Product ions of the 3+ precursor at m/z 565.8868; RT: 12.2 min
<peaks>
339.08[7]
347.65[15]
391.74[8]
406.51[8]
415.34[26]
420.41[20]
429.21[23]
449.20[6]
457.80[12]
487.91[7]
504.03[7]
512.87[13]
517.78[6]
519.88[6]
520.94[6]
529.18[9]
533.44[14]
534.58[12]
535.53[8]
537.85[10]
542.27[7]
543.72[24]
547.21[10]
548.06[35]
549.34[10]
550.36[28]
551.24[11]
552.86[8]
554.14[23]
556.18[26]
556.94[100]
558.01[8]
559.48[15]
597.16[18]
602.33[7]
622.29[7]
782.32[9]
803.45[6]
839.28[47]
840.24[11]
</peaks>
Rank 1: SHSGNNPYGC[+57.0215]EEC[+57.0215]GK
How sure: very likely, 90%
Mods: carbamidomethylation on C10 and carbamidomethylation on C13
Monoisotopic mass: 1694.6413 Da
Bonds covered: 6 of 14
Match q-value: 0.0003
Neutral mass: 1694.639 Da
Cleavage: one end was not made by the enzyme
Order not fixed by the main ion series: S1-N6, E12-K15
Peak annotations:
* 347.65 = b7^2
* 391.74 = y6^2
* 420.41 = y7^2 or b8-18^2
* 429.21 = b8^2
* 457.80 = b9^2
* 537.85 = b10^2
* 550.36 = y9^2
* 597.16 = b6
* 602.33 = b11^2
* 622.29 = y5
* 782.32 = y6
* 839.28 = y7
* 840.24 = y7+i

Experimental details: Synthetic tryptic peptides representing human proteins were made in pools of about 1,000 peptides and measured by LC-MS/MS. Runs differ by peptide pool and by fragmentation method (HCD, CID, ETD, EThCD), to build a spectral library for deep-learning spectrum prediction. Precursors were fragmented using CID; instrument: Orbitrap Fusion ETD. Fragments were measured at unit resolution, so match them within 0.5 m/z. The sample consists of synthetic peptides.